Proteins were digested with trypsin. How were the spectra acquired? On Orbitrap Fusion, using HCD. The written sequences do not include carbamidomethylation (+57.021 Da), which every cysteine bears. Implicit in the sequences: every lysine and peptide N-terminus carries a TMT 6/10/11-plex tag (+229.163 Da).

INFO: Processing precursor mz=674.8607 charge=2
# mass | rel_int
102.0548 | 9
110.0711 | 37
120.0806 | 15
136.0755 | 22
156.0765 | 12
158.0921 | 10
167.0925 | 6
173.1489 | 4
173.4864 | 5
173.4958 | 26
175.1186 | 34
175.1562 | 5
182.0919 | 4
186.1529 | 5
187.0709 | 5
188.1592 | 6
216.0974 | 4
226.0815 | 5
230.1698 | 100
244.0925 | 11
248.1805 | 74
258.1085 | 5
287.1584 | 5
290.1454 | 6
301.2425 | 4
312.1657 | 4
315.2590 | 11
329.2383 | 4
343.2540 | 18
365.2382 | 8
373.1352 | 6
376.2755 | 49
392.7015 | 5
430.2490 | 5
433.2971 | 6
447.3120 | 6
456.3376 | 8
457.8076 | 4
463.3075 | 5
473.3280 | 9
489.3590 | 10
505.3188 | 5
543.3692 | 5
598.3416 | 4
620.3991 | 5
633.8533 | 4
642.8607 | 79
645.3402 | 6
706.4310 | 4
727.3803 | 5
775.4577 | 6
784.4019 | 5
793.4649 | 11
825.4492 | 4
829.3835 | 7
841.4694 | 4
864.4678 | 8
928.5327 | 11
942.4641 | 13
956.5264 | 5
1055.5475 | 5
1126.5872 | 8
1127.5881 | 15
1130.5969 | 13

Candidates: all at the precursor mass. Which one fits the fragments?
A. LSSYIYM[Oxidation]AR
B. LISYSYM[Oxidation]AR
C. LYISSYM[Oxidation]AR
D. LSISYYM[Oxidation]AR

Option B, LISYSYM[Oxidation]AR.

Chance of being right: 0.99
Identified fragments:
230.17,whole tag
642.86,precursor-CH4SO++
175.12,y1
136.08,immonium Y
343.25,b1
942.46,y8-CH4SO
928.53,a6
315.26,a1
793.46,b5
158.09,y1-NH3
456.34,b2
829.38,y7-CH4SO
775.46,b5-H2O
956.53,b6
543.37,b3
706.43,b4